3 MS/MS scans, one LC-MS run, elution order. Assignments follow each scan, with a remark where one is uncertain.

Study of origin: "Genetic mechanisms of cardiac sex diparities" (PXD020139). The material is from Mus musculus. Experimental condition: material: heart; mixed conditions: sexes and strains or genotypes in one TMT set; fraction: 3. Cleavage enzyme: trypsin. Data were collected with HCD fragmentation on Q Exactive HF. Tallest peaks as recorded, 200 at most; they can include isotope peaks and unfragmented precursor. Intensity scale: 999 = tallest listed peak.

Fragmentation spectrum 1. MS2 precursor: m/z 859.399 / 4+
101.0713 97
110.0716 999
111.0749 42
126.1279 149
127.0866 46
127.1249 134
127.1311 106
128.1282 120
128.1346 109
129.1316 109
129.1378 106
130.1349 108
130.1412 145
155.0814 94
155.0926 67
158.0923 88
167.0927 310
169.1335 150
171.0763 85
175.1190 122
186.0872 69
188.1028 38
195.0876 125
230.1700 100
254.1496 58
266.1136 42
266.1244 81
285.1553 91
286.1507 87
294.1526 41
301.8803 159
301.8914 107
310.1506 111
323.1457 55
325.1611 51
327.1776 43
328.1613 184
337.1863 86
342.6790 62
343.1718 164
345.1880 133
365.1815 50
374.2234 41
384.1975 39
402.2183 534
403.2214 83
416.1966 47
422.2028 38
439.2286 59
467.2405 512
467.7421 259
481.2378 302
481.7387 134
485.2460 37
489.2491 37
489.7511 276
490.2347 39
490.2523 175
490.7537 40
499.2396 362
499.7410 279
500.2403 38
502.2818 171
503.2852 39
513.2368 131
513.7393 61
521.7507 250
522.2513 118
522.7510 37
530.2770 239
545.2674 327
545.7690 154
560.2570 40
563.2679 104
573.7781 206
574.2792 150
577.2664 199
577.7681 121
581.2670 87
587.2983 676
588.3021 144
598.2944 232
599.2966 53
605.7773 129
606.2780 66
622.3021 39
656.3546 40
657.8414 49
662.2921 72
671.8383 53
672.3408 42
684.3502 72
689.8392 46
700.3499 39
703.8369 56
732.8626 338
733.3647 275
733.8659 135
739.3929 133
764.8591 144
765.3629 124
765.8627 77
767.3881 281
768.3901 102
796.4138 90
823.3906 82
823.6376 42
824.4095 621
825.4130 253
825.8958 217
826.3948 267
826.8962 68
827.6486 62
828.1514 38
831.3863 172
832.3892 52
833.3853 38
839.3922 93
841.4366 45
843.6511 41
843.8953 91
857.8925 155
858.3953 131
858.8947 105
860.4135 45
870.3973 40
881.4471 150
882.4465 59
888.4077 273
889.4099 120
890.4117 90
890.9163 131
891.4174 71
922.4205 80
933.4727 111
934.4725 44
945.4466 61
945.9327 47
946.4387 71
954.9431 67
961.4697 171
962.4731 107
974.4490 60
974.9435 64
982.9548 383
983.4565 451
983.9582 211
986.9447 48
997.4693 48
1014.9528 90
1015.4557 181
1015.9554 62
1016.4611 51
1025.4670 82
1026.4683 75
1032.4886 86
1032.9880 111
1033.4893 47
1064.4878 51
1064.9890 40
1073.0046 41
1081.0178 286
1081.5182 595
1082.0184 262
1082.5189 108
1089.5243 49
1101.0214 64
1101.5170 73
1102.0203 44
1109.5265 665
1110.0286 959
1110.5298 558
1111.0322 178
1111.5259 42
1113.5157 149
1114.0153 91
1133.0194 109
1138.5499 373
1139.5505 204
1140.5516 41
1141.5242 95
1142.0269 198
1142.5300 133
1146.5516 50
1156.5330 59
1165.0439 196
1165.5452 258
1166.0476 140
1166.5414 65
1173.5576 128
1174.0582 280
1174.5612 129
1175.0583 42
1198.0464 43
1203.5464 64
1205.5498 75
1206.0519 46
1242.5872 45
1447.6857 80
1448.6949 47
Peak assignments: 175.12 y1 +R | 345.19 y3 +P[Oxidation]G | 662.29 y6 +P[Oxidation]GM[Oxidation] | 945.45 y9 +P[Oxidation]GL | 764.86 y15++ | 922.42 y18++ +EGE | 1014.95 y20++ +GQ | 1064.49 y21++ +V | 1141.52 y23++ +GP | 1205.55 y24++ +Q | 402.22 b2 +[TMT6plex]-GD | 530.28 b3 +Q | 587.30 b4 +G | 684.35 b5 +P | 831.39 b6 +M[Oxidation] | 888.41 b7 +G | 1025.47 b8 +H | 513.24 b8++ | 577.27 b9++ +Q | 605.78 b10++ +G | 703.84 b12++ +PV | 158.09 y1-NH3 | 327.18 y3-H2O | 328.16 y3-NH3 | 485.25 y5-CH4SO | 598.29 y6-CH4SO | 881.45 y9-CH4SO | 1015.46 y10-NH3 | 1138.55 y12-CH4SO | 732.86 y15-CH4SO++ | 890.41 y18-CH4SO++ | 982.95 y20-CH4SO++ | 1032.49 y21-CH4SO++ | 1109.53 y23-CH4SO++ | 1133.02 y23-NH3++ | 1173.56 y24-CH4SO++ | 767.39 b6-CH4SO | 824.41 b7-CH4SO | 870.40 b7-H2O | 961.47 b8-CH4SO | 1089.52 b9-CH4SO | 1146.55 b10-CH4SO | 374.22 a2 | 502.28 a3 | 656.35 a5 | 860.41 a7 | 997.47 a8 | 254.15 internal GPV | 285.16 internal VGQ | 323.15 internal GHQ | 384.20 internal GRP[Oxidation]G | 101.07 immonium Q | 110.07 immonium H | 230.17 whole tag | 126.13 reporter ion | 127.12 reporter ion | 127.13 reporter ion | 128.13 reporter ion | 128.13 reporter ion | 129.13 reporter ion | 129.14 reporter ion | 130.13 reporter ion | 130.14 reporter ion | 111.07 immonium H 13C | 403.22 b2 13C | 503.29 a3 13C | 513.74 b8++ 13C | 577.77 b9++ 13C | 588.30 b4 13C | 599.30 y6-CH4SO 13C | 606.28 b10++ 13C | 733.36 y15-CH4SO++ 13C | 733.87 y15-CH4SO++ 13C2 | 765.36 y15++ 13C | 765.86 y15++ 13C2 | 768.39 b6-CH4SO 13C | 825.41 b7-CH4SO 13C | 832.39 b6 13C | 833.39 b6 13C2 | 882.45 y9-CH4SO 13C | 889.41 b7 13C | 890.92 y18-CH4SO++ 13C | 891.42 y18-CH4SO++ 13C2 | 962.47 b8-CH4SO 13C | 983.46 y20-CH4SO++ 13C | 983.96 y20-CH4SO++ 13C2 | 1016.46 y10-NH3 13C | 1026.47 b8 13C | 1032.99 y21-CH4SO++ 13C | 1033.49 y21-CH4SO++ 13C2 | 1064.99 y21++ 13C | 1110.03 y23-CH4SO++ 13C | 1110.53 y23-CH4SO++ 13C2 | 1111.03 y23-CH4SO++ 13C3 | 1139.55 y12-CH4SO 13C | 1140.55 y12-CH4SO 13C2 | 1142.03 y23++ 13C | 1142.53 y23++ 13C2 | 1174.06 y24-CH4SO++ 13C | 1174.56 y24-CH4SO++ 13C2 | 1175.06 y24-CH4SO++ 13C3 | 1206.05 y24++ 13C
Proposed peptide: [TMT6plex]-GDQGPM[Oxidation]GHQGPVGQEGEP[Oxidation]GRP[Oxidation]GSP[Oxidation]GLP[Oxidation]GM[Oxidation]P[Oxidation]GR
Reliability: likely
Close rivals: none in contention
Measured neutral mass: 3433.567 Da

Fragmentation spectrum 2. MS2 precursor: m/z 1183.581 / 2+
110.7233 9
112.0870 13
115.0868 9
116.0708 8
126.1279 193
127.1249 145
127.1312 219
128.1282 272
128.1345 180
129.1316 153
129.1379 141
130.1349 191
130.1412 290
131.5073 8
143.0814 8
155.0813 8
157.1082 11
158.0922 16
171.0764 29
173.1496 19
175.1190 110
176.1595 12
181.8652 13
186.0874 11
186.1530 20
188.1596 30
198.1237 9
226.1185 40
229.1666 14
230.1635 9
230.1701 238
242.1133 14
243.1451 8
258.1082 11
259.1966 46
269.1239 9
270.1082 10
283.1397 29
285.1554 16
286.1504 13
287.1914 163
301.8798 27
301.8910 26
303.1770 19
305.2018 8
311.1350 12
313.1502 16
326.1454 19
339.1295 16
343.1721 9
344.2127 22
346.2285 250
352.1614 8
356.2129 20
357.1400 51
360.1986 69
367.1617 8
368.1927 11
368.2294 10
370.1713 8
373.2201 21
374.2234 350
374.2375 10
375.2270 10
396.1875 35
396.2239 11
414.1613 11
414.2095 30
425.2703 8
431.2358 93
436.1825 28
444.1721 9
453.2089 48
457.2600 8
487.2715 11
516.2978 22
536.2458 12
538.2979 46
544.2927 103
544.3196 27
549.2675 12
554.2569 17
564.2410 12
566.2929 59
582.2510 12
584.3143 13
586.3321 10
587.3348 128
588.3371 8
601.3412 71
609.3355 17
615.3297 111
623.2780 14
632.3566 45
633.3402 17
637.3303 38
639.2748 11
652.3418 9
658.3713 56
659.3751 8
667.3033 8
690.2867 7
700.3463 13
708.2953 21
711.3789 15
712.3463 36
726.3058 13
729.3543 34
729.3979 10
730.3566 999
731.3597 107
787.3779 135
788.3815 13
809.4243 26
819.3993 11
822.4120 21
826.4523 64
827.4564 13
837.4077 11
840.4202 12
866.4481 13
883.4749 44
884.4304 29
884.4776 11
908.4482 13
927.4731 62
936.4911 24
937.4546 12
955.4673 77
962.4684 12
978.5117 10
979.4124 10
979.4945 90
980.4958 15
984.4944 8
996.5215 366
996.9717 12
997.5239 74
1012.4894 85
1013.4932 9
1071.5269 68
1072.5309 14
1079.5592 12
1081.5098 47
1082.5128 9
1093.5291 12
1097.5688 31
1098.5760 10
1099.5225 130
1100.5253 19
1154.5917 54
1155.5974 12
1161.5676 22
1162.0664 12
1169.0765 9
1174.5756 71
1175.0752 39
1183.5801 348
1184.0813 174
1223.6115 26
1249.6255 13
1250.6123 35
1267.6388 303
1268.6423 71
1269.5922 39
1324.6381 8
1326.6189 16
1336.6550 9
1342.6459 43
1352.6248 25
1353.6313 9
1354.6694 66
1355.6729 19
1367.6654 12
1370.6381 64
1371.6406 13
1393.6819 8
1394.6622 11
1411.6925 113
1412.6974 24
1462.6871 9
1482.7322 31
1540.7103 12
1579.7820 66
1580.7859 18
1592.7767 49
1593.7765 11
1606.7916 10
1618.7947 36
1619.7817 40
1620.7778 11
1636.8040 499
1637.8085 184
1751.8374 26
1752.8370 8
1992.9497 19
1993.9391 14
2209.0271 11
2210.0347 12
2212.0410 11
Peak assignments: 175.12 y1 +R | 303.18 y2 +Q | 360.20 y3 +G | 431.24 y4 +A | 544.32 y5 +I | 601.34 y6 +G | 729.40 y7 +Q | 826.45 y8 +P | 883.47 y9 +G | 996.52 y10 +P[Oxidation] | 1097.57 y11 +T | 1154.59 y12 +G | 1267.64 y13 +P[Oxidation] | 1354.67 y14 +S | 1411.69 y15 +G | 1482.73 y16 +A | 1579.78 y17 +P | 1636.80 y18 +G | 1751.84 y19 +D | 1992.95 y22 +P[Oxidation]GA | 996.97 y22++ | 287.19 b1 +[TMT6plex]-G | 374.22 b2 +S | 487.27 b3 +P[Oxidation] | 544.29 b4 +G | 615.33 b5 +A | 730.36 b6 +D | 787.38 b7 +G | 884.43 b8 +P | 955.47 b9 +A | 1012.49 b10 +G | 1099.52 b11 +S | 1269.59 b13 +P[Oxidation]G | 1370.64 b14 +T | 1540.71 b16 +P[Oxidation]G | 157.11 y1-H2O | 158.09 y1-NH3 | 286.15 y2-NH3 | 343.17 y3-NH3 | 414.21 y4-NH3 | 584.31 y6-NH3 | 809.42 y8-NH3 | 866.45 y9-NH3 | 979.49 y10-NH3 | 1079.56 y11-H2O | 1249.63 y13-H2O | 1250.61 y13-NH3 | 1336.66 y14-H2O | 1393.68 y15-H2O | 1394.66 y15-NH3 | 1618.79 y18-H2O | 1619.78 y18-NH3 | 356.21 b2-H2O | 712.35 b6-H2O | 937.45 b9-H2O | 1081.51 b11-H2O | 1352.62 b14-H2O | 259.20 a1 | 346.23 a2 | 516.30 a4 | 587.33 a5 | 927.47 a9 | 984.49 a10 | 1071.53 a11 | 1342.65 a14 | 1174.58 prec-H2O++ | 1183.58 prec++ | 143.08 internal P[Oxidation]G-CO | 155.08 internal GP | 171.08 internal P[Oxidation]G | 186.09 internal QG | 198.12 internal PQ-CO | 226.12 internal PQ | 242.11 internal P[Oxidation]GA | 258.11 internal SP[Oxidation]G | 270.11 internal DGP | 283.14 internal GPQ | 313.15 internal PAGS | 357.14 internal P[Oxidation]GAD | 396.19 internal P[Oxidation]GPQ | 396.22 internal PQGI | 414.16 internal P[Oxidation]GADG | 453.21 internal P[Oxidation]GPQG | 566.29 internal P[Oxidation]GPQGI | 112.09 immonium R-NH3 | 230.17 whole tag | 126.13 reporter ion | 127.12 reporter ion | 127.13 reporter ion | 128.13 reporter ion | 128.13 reporter ion | 129.13 reporter ion | 129.14 reporter ion | 130.13 reporter ion | 130.14 reporter ion | 375.23 b2 13C | 588.34 a5 13C | 731.36 b6 13C | 788.38 b7 13C | 827.46 y8 13C | 884.48 y9 13C | 980.50 y10-NH3 13C | 997.52 y10 13C | 1013.49 b10 13C | 1072.53 a11 13C | 1082.51 b11-H2O 13C | 1098.58 y11 13C | 1100.53 b11 13C | 1155.60 y12 13C | 1175.08 prec-H2O++ 13C | 1184.08 prec++ 13C | 1268.64 y13 13C | 1353.63 b14-H2O 13C | 1355.67 y14 13C | 1371.64 b14 13C | 1412.70 y15 13C | 1580.79 y17 13C | 1620.78 y18-NH3 13C | 1637.81 y18 13C | 1752.84 y19 13C | 1993.94 y22 13C
Proposed peptide: [TMT6plex]-GSP[Oxidation]GADGPAGSP[Oxidation]GTP[Oxidation]GPQGIAGQR
Reliability: likely
Close rivals: none in contention
Measured neutral mass: 2365.147 Da

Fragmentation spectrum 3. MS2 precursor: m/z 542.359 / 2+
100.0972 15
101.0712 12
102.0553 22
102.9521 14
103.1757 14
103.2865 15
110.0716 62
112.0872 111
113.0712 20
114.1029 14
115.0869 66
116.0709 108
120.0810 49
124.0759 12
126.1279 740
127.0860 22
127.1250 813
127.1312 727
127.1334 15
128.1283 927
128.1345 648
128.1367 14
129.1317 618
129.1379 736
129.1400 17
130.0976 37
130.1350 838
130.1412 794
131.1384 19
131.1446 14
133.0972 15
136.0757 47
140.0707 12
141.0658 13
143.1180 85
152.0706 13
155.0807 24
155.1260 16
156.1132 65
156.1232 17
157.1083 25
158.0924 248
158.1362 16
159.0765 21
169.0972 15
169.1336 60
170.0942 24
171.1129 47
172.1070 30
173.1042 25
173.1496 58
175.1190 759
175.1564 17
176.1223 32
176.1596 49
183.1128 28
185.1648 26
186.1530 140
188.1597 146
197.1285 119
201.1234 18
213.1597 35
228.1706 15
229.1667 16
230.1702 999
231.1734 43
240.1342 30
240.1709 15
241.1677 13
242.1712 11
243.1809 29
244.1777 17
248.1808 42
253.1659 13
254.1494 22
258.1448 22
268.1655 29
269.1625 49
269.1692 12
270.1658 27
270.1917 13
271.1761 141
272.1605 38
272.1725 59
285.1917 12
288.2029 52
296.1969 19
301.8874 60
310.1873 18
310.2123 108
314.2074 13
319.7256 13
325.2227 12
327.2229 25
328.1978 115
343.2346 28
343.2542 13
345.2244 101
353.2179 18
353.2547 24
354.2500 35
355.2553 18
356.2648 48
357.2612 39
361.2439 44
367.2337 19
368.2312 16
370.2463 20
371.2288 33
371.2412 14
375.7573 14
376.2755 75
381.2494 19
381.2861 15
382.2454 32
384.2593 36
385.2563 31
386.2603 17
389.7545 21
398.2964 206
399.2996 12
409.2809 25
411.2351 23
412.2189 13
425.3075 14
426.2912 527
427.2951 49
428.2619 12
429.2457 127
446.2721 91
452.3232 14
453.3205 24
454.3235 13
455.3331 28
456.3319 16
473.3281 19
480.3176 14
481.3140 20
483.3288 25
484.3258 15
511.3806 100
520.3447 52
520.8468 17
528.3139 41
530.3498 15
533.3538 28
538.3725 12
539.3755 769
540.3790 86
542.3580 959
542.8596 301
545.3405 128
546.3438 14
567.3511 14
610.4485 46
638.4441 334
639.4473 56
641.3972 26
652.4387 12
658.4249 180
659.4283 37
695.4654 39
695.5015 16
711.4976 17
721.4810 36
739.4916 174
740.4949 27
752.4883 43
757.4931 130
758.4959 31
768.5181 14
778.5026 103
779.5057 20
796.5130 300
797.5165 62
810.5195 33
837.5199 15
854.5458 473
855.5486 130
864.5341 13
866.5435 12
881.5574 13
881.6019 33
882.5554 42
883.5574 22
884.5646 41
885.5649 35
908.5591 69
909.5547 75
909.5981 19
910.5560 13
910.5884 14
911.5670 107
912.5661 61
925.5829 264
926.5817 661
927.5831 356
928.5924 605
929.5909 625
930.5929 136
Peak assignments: 175.12 y1 +R | 288.20 y2 +L | 345.22 y3 +G | 446.27 y4 +T | 545.34 y5 +V | 658.42 y6 +I | 757.49 y7 +V | 327.22 b1 +[TMT6plex]-P | 426.29 b2 +V | 539.38 b3 +I | 638.44 b4 +V | 739.49 b5 +T | 796.51 b6 +G | 909.60 b7 +L | 157.11 y1-H2O | 158.09 y1-NH3 | 270.19 y2-H2O | 271.18 y2-NH3 | 328.20 y3-NH3 | 428.26 y4-H2O | 429.25 y4-NH3 | 528.31 y5-NH3 | 641.40 y6-NH3 | 370.25 y7-H2O++ | 721.48 b5-H2O | 778.50 b6-H2O | 398.30 a2 | 511.38 a3 | 610.45 a4 | 711.50 a5 | 768.52 a6 | 881.60 a7 | 533.35 prec-H2O++ | 542.36 prec++ | 141.07 internal TG-H2O | 143.12 internal GL-CO | 159.08 internal TG | 171.11 internal GL | 183.11 internal VT-H2O | 185.16 internal VI-CO | 201.12 internal VT | 213.16 internal VI | 240.13 internal VTG-H2O | 254.15 internal TGL-H2O | 258.14 internal VTG | 272.16 internal TGL | 296.20 internal IVT-H2O | 314.21 internal IVT | 371.23 internal IVTG | 112.09 immonium R-NH3 | 230.17 whole tag | 126.13 reporter ion | 127.13 reporter ion | 127.13 reporter ion | 127.13 reporter ion | 128.13 reporter ion | 128.13 reporter ion | 128.14 reporter ion | 129.13 reporter ion | 129.14 reporter ion | 129.14 reporter ion | 130.14 reporter ion | 130.14 reporter ion | 131.14 reporter ion | 131.14 reporter ion | 176.12 y1 13C | 231.17 whole tag 13C | 399.30 a2 13C | 427.30 b2 13C | 540.38 b3 13C | 542.86 prec++ 13C | 546.34 y5 13C | 639.45 b4 13C | 659.43 y6 13C | 740.49 b5 13C | 758.50 y7 13C | 779.51 b6-H2O 13C | 797.52 b6 13C
Proposed peptide: [TMT6plex]-PVIVTGLR
Reliability: confident
Close rivals: none in contention
Calculated monoisotopic mass: 1082.7015 Da; Cleavages seen: 7 of 7; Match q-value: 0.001; Measured neutral mass: 1082.703 Da; Order taken from the database: none